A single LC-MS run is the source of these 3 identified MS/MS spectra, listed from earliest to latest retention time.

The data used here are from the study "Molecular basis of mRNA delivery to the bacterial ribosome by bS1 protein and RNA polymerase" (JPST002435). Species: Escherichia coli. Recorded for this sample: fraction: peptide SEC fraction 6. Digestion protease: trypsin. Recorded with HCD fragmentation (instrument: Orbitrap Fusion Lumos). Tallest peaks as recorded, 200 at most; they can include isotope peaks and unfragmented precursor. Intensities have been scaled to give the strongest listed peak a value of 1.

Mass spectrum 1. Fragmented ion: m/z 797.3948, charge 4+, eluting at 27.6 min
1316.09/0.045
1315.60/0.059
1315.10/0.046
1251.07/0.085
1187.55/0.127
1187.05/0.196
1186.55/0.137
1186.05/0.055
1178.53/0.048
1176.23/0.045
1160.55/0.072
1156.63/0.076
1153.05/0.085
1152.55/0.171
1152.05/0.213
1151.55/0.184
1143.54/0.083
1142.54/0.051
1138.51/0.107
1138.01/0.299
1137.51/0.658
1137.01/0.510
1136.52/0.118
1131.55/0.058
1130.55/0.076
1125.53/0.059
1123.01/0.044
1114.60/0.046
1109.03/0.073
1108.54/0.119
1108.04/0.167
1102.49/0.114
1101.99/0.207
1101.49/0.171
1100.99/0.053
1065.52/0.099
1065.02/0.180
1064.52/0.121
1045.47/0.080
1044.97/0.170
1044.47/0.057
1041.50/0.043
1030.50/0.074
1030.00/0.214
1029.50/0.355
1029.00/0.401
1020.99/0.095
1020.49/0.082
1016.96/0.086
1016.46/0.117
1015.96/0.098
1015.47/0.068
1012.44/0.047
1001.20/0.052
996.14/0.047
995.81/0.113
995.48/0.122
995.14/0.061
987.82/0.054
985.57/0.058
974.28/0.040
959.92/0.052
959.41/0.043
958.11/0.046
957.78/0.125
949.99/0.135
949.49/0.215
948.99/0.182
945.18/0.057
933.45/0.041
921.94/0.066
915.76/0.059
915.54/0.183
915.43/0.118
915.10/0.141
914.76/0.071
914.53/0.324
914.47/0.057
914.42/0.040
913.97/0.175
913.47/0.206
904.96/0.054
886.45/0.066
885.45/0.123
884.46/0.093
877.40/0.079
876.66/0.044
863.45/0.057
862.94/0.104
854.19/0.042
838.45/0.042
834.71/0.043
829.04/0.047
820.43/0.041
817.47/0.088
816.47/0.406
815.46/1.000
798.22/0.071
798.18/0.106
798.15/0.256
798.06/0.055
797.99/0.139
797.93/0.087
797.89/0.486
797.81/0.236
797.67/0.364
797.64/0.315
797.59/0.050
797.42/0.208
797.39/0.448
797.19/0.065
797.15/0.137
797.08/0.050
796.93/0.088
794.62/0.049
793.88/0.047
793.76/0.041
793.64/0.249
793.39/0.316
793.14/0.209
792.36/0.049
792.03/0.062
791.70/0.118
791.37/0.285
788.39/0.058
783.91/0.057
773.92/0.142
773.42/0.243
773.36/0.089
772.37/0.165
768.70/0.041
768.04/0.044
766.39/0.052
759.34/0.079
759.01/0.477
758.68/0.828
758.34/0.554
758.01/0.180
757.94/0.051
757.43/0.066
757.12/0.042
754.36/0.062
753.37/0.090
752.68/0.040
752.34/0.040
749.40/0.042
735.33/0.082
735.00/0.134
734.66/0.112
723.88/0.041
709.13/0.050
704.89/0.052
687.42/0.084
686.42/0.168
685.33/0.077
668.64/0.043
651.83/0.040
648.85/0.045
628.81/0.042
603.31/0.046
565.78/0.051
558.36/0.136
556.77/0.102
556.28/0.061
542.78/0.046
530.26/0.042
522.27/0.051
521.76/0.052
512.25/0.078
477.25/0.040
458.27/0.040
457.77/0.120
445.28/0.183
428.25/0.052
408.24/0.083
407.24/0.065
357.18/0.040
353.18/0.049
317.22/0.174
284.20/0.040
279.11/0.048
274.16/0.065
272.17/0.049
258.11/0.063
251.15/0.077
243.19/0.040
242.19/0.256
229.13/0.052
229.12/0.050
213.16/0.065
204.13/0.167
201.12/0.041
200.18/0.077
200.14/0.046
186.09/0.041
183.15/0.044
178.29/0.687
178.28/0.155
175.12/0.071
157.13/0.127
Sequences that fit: {"IHGVN[Deamidated]YSISSAC[Carbamidomethyl]ATSAHC[Carbamidomethyl]IGNAVEQIQLGK": 0.98}
Mods: deamidation on N5, carbamidomethylation on C12 and carbamidomethylation on C18; Chemical formula: C134H216N40O46S2; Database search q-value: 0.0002; Taxon: Escherichia coli; Stretches of unproven order: I1-H2, G3-V4, S15-A16, H17-C18, G29-K30
Matched peaks: y2 at 204.13, y3 at 317.22, y4 at 445.28, y5 at 558.36, y6 at 686.42, y7 at 815.46, y7^2 at 408.24, y8 at 914.53, y8^2 at 457.77, y9 at 985.57, y11 at 1156.63, y14^2 at 783.91, y16^2 at 862.94, y17^2 at 913.47, y18^2 at 948.99, y19^2 at 1029.00, y20^2 at 1064.52, y21^2 at 1108.04, y22^2 at 1151.55, y22^3 at 768.04, b2 at 251.15, b4 at 407.24, b5 at 522.27, b6 at 685.33, b7 at 772.37, b8 at 885.45, b10^2 at 530.26, b11 at 1130.55, b11^2 at 565.78, b18^2 at 959.41, b19^2 at 1015.96, b20^2 at 1044.47, b21^2 at 1101.49, b21^3 at 734.66, b22^2 at 1137.01, b22^3 at 758.34, b23^2 at 1186.55, b23^3 at 791.37, b24^2 at 1251.07, b25^2 at 1315.10, b28^3 at 995.14, y4-NH3 at 428.25, y17-NH3^2 at 904.96, y19-NH3^2 at 1020.49, y22-H2O^2 at 1142.54, b7-H2O at 754.36, b10-H2O at 1041.50, b11-H2O^2 at 556.77, prec-NH3^4 at 793.14, prec^4 at 797.39, int(NA) at 186.09, int(SI) at 201.12, int(VE) at 229.12, int(EQ) at 258.11, int(VEQ) at 357.18, y8^2+i at 458.27, y6+i at 687.42, b21^3+i at 735.00, b21^3+2i at 735.33, b22^3+i at 758.68, b22^3+2i at 759.01, b22^3+3i at 759.34, b7+i at 773.36, b23^3+i at 791.70, prec-NH3^4+i at 793.39, prec-NH3^4+2i at 793.64, prec-NH3^4+3i at 793.88, prec^4+i at 797.64, prec^4+2i at 797.89, y7+i at 816.47, y7+2i at 817.47, y16^2+i at 863.45, b8+i at 886.45, y17^2+i at 913.97, y17^2+2i at 914.47, y18^2+i at 949.49, y18^2+2i at 949.99, b18^2+i at 959.92, b28^3+i at 995.48, b28^3+2i at 995.81, b28^3+3i at 996.14, b19^2+i at 1016.46, b19^2+2i at 1016.96, y19-NH3^2+i at 1020.99, y19^2+i at 1029.50, y19^2+2i at 1030.00, y19^2+3i at 1030.50, y20^2+i at 1065.02, y20^2+2i at 1065.52, b21^2+i at 1101.99, b21^2+2i at 1102.49, y21^2+i at 1108.54, y21^2+2i at 1109.03, b11+i at 1131.55, b22^2+i at 1137.51, b22^2+2i at 1138.01, b22^2+3i at 1138.51, y22^2+i at 1152.05, y22^2+2i at 1152.55, y22^2+3i at 1153.05, b23^2+i at 1187.05, b23^2+2i at 1187.55, b25^2+i at 1315.60, b25^2+2i at 1316.09

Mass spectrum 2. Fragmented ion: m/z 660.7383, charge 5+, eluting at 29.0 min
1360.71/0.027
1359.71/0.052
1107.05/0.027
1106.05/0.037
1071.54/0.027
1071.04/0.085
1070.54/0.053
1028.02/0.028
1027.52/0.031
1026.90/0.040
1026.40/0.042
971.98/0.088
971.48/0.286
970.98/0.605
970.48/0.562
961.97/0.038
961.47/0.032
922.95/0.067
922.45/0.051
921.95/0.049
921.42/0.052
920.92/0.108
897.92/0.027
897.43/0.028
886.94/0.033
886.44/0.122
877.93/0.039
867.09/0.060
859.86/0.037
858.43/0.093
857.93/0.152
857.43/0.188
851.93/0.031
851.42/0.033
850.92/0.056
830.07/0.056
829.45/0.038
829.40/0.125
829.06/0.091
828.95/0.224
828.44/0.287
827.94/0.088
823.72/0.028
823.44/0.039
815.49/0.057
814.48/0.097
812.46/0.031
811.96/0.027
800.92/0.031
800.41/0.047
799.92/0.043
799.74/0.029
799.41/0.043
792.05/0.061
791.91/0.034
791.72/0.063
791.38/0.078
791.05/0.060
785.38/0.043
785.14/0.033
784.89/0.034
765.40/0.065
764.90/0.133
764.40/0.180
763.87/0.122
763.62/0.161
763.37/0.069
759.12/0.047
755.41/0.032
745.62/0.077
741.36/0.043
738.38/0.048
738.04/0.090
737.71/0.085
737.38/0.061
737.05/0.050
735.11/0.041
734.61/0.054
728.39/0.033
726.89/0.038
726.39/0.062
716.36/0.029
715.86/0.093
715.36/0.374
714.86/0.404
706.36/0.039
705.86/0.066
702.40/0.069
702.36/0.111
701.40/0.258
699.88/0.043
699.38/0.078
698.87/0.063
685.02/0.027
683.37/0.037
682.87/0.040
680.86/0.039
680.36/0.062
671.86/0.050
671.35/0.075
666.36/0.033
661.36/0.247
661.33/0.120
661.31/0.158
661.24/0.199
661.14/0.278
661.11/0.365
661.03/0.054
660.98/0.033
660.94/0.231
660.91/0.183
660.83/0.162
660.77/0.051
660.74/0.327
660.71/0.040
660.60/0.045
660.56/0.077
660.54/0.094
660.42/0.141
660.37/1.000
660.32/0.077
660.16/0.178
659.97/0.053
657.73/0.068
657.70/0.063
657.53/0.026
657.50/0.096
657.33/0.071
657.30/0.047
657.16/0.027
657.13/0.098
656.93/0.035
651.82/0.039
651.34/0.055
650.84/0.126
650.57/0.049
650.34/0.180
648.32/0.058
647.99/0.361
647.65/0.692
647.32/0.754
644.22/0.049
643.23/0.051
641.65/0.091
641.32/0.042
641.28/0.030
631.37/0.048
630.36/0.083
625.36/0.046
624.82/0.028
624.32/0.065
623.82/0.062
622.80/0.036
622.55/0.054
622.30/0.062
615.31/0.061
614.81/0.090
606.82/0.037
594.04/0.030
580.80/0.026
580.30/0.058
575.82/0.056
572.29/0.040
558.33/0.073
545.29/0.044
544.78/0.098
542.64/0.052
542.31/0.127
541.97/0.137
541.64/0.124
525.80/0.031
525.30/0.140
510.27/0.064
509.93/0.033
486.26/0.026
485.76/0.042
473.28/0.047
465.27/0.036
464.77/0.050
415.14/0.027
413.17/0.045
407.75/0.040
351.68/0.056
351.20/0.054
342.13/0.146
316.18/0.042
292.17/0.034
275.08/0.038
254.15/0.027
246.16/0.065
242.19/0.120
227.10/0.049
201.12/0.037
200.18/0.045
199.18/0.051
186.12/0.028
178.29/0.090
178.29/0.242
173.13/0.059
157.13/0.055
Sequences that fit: {"AGKPYLALNC[Carbamidomethyl]ASIPEDAVESELFGHAPEGKK picked at isotope +1": 0.99}
Mods: carbamidomethylation on C10; Chemical formula: C146H228N38O47S; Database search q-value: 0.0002; Taxon: Escherichia coli; Stretches of unproven order: A1-L6, E21-L22, G24-A26, P27-K31
Matched peaks: y5 at 558.33, y8 at 823.44, y9^2 at 485.76, y11^2 at 606.82, y12^2 at 650.34, y13^2 at 714.86, y14^2 at 764.40, y14^3 at 509.93, y16^2 at 857.43, y17^2 at 921.95, y18^2 at 970.48, y18^3 at 647.32, y19^3 at 685.02, y20^2 at 1070.54, y21^2 at 1106.05, y22^3 at 791.05, y23^3 at 829.06, b6 at 630.36, b7 at 701.40, b7^2 at 351.20, b8 at 814.48, b8^2 at 407.75, b9^2 at 464.77, b10^2 at 544.78, b11^2 at 580.30, b12^2 at 623.82, b13 at 1359.71, b13^2 at 680.36, b16^2 at 850.92, b17^2 at 886.44, y13-H2O^2 at 705.86, y18-H2O^2 at 961.47, b12-H2O^2 at 614.81, b13-H2O^2 at 671.35, b15-NH3^2 at 784.89, b17-NH3^2 at 877.93, prec-H2O^5 at 656.93, prec-NH3^5 at 657.13, prec^5 at 660.54, int(SI-CO) at 173.13, int(GK) at 186.12, int(SI) at 201.12, int(PE) at 227.10, int(NC[Carbamidomethyl]) at 275.08, int(PED) at 342.13, int(PEDA) at 413.17, int(PEDAVE) at 641.28, b9^2+i at 465.27, y9^2+i at 486.26, y14^3+i at 510.27, b10^2+i at 545.29, b11^2+i at 580.80, b12-H2O^2+i at 615.31, b12^2+i at 624.32, b12^2+2i at 624.82, b6+i at 631.37, y18^3+i at 647.65, y18^3+2i at 647.99, y18^3+3i at 648.32, y12^2+i at 650.84, y12^2+2i at 651.34, prec-NH3^5+i at 657.33, prec-NH3^5+2i at 657.53, prec-NH3^5+3i at 657.73, b13-H2O^2+i at 671.86, b13^2+i at 680.86, b7+i at 702.40, y13-H2O^2+i at 706.36, y13^2+i at 715.36, y13^2+2i at 715.86, y13^2+3i at 716.36, y14^2+i at 764.90, y14^2+2i at 765.40, y22^3+i at 791.38, y22^3+2i at 791.72, y22^3+3i at 792.05, b8+i at 815.49, y23^3+i at 829.40, b16^2+i at 851.42, b16^2+2i at 851.93, y16^2+i at 857.93, y16^2+2i at 858.43, b17^2+i at 886.94, y17^2+i at 922.45, y17^2+2i at 922.95, y18-H2O^2+i at 961.97, y18^2+i at 970.98, y18^2+2i at 971.48, y18^2+3i at 971.98, y20^2+i at 1071.04, y20^2+2i at 1071.54, b13+i at 1360.71

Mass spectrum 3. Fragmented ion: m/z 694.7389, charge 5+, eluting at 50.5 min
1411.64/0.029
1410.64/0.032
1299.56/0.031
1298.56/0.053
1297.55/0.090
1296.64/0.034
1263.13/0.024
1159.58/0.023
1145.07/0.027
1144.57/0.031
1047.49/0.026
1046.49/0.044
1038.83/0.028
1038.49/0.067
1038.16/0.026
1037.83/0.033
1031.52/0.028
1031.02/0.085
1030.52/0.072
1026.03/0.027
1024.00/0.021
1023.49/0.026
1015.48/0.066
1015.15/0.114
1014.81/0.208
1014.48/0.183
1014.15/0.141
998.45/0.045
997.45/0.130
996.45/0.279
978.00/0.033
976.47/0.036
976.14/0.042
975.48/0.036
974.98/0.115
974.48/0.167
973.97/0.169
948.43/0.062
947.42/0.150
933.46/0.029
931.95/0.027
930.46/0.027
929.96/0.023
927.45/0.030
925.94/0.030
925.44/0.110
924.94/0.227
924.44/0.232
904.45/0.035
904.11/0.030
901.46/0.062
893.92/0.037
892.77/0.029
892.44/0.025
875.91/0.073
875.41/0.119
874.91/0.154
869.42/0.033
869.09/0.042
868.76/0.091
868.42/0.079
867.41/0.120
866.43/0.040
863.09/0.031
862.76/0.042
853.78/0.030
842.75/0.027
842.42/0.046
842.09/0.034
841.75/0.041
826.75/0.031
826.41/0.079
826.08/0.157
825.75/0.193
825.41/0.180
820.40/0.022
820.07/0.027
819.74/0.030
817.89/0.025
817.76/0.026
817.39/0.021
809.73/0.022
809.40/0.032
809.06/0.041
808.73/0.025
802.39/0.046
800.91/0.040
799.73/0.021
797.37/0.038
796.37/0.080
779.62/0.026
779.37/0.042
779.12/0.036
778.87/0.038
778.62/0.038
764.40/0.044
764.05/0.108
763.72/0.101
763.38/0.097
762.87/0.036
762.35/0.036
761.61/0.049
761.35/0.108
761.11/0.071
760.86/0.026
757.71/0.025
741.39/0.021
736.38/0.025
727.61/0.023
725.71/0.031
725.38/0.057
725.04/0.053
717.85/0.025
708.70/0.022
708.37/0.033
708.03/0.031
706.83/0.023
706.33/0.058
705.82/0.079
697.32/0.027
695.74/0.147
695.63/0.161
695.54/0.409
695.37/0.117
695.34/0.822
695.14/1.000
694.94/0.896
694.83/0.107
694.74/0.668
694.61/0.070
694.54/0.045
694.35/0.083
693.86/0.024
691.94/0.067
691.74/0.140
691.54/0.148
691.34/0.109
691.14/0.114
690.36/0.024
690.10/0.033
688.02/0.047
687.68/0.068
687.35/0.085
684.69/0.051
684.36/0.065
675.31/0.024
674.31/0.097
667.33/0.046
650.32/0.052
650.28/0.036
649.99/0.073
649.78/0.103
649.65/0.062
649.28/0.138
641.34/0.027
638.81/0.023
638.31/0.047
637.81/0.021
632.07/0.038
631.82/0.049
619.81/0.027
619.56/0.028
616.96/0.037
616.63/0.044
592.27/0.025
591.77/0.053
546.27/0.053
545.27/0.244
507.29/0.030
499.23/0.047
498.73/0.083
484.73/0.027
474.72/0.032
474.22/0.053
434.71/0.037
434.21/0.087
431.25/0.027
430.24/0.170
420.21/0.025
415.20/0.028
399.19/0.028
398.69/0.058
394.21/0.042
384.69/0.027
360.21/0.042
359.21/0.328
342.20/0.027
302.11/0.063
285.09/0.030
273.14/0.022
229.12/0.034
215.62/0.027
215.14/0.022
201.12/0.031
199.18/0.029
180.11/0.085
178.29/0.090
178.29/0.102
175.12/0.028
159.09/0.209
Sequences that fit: {"LE[Methyl]HLC[Carbamidomethyl]EAEWDLLVVDEAHHLVWSEDAPSR": 0.85}
Mods: methylation on E2 and carbamidomethylation on C5; Chemical formula: C154H229N41O49S; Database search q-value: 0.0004; Taxon: Escherichia coli; Stretches of unproven order: L1-H3, E16-H18, P27-S28
Matched peaks: y1 at 175.12, y3 at 359.21, y3^2 at 180.11, y4 at 430.24, y4^2 at 215.62, y5 at 545.27, y5^2 at 273.14, y6 at 674.31, y7 at 761.35, y8 at 947.42, y8^2 at 474.22, y9 at 1046.49, y10 at 1159.58, y11 at 1296.64, y14^2 at 817.39, y15^2 at 874.91, y16^2 at 924.44, y16^3 at 616.63, y17^2 at 973.97, y17^3 at 649.65, y18^2 at 1030.52, y18^3 at 687.35, y19^3 at 725.04, y20^2 at 1144.57, y20^3 at 763.38, y21^3 at 825.41, b3 at 394.21, b4 at 507.29, b5 at 667.33, b6 at 796.37, b6^2 at 398.69, b7 at 867.41, b7^2 at 434.21, b8 at 996.45, b8^2 at 498.73, b9^2 at 591.77, b10 at 1297.55, b10^2 at 649.28, b11 at 1410.64, b11^2 at 705.82, b20^3 at 808.73, b21^3 at 841.75, b25^3 at 1014.15, b26^3 at 1037.83, prec-H2O^5 at 691.14, prec-NH3^5 at 691.34, prec^5 at 694.74, int(DL-CO) at 201.12, int(DL) at 229.12, int(WD) at 302.11, int(DLL) at 342.20, int(WDL) at 415.20, immonium W at 159.09, y3+i at 360.21, b6^2+i at 399.19, y4+i at 431.25, b7^2+i at 434.71, y8^2+i at 474.72, b8^2+i at 499.23, y5+i at 546.27, b9^2+i at 592.27, y16^3+i at 616.96, b10^2+i at 649.78, y17^3+i at 649.99, b10^2+2i at 650.28, y17^3+2i at 650.32, y6+i at 675.31, y18^3+i at 687.68, y18^3+2i at 688.02, prec-NH3^5+i at 691.54, prec-NH3^5+2i at 691.74, prec-NH3^5+3i at 691.94, prec^5+i at 694.94, prec^5+2i at 695.14, prec^5+3i at 695.34, b11^2+i at 706.33, b11^2+2i at 706.83, y19^3+i at 725.38, y19^3+2i at 725.71, y7+i at 762.35, y20^3+i at 763.72, y20^3+2i at 764.05, b6+i at 797.37, b20^3+i at 809.06, b20^3+2i at 809.40, b20^3+3i at 809.73, y14^2+i at 817.89, y21^3+i at 825.75, y21^3+2i at 826.08, y21^3+3i at 826.41, b21^3+i at 842.09, b21^3+2i at 842.42, b21^3+3i at 842.75, y15^2+i at 875.41, y15^2+2i at 875.91, y16^2+i at 924.94, y16^2+2i at 925.44, y16^2+3i at 925.94, y8+i at 948.43, y17^2+i at 974.48, y17^2+2i at 974.98, y17^2+3i at 975.48, b8+i at 997.45, b8+2i at 998.45, b25^3+i at 1014.48, b25^3+2i at 1014.81, b25^3+3i at 1015.15, y18^2+i at 1031.02, y18^2+2i at 1031.52, b26^3+i at 1038.16, b26^3+2i at 1038.49, b26^3+3i at 1038.83, y9+i at 1047.49, y20^2+i at 1145.07, b10+i at 1298.56, b10+2i at 1299.56, b11+i at 1411.64